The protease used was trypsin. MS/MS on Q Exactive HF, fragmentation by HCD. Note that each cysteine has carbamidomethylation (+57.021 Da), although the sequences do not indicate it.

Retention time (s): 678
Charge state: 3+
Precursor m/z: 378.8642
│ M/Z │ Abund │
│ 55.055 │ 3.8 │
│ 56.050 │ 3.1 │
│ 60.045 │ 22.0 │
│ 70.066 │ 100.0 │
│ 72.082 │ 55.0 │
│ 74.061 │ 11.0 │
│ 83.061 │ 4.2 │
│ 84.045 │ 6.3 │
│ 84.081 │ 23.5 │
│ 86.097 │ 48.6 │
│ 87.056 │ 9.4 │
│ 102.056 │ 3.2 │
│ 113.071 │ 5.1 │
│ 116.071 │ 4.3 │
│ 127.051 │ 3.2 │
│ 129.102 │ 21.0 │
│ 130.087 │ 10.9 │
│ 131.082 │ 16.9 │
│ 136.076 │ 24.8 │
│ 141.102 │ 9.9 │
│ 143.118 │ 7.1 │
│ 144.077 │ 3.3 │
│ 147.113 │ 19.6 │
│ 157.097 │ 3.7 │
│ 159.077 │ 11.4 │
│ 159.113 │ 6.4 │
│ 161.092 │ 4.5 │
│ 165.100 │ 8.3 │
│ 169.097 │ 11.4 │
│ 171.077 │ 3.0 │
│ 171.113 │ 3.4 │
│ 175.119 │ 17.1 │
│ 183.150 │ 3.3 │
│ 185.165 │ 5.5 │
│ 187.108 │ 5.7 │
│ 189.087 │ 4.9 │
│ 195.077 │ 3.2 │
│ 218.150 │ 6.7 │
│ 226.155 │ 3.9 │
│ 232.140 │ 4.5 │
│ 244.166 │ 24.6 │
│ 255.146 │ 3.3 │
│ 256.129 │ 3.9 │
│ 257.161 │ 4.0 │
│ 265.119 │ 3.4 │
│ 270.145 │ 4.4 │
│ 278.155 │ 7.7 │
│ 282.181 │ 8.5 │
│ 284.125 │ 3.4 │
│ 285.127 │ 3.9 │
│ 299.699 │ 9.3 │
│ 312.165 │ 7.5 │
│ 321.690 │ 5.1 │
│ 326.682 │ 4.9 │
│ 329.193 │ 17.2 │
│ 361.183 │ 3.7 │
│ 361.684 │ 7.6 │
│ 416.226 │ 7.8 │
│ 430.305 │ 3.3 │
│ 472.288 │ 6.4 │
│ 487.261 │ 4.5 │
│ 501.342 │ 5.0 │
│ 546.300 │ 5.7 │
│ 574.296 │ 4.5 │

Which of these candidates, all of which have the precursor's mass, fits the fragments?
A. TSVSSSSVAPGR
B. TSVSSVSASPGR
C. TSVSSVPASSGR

TSVSSVSASPGR, choice B. How many b and y ions match? 5 for A, 8 for B and 4 for C.

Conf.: confident, 99%
Fragment ions: imm S at 60.045 | imm P at 70.066 | imm V at 72.082 | a1 at 74.061 | a2 at 161.092 | y3²⁺ at 165.100 | b2-H2O at 171.077 | y1 at 175.119 | b2 at 189.087 | y2 at 232.140 | int ASP at 256.129 | b3-H2O at 270.145 | y3-NH3 at 312.165 | y3 at 329.193 | y4 at 416.226 | y5 at 487.261 | y6 at 574.296